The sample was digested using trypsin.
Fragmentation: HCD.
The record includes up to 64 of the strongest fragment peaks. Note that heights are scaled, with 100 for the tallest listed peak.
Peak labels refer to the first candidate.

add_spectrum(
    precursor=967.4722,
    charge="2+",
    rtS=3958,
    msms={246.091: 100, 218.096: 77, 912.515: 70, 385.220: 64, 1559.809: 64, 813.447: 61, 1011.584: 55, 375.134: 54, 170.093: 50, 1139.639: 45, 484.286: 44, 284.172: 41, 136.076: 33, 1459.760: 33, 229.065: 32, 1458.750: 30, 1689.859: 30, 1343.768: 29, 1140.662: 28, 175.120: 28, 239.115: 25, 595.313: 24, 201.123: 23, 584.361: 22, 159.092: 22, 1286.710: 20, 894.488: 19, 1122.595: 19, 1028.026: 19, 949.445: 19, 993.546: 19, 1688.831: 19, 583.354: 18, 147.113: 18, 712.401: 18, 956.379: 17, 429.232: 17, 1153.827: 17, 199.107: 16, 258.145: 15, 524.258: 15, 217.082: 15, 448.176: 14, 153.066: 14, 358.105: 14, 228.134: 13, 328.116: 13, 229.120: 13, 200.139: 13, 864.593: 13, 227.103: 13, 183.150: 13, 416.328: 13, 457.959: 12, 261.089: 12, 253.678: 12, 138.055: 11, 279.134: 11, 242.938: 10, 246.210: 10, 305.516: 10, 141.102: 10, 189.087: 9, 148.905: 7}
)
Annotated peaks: y1 (147.11) | int. TD-CO (189.09) | int. QV-CO (200.14) | int. VT (201.12) | int. TD (217.08) | a2 (218.10) | int. QV (228.13) | b2-NH3 (229.07) | int. EV (229.12) | int. TH (239.12) | b2 (246.09) | int. ME (261.09) | y2 (284.17) | b3-NH3 (358.11) | b3 (375.13) | y3 (385.22) | int. VVTE (429.23) | y4 (484.29) | y5 (583.35) | y6 (712.40) | y7 (813.45) | y8 (912.52) | y9 (1011.58) | y10 (1139.64) | y11 (1286.71) | y13 (1458.75) | y13 iso1 (1459.76) | y14 (1559.81)
Suggested sequence: NMETDGFQVVTEVVTHK, probability 99%
Mods: none
Chemical formula: C83H132N22O29S
Precursor error: +2.4 ppm
Bond coverage: 14 of 16
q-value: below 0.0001
Order not fixed by the main ion series: N1-M2, D5-G6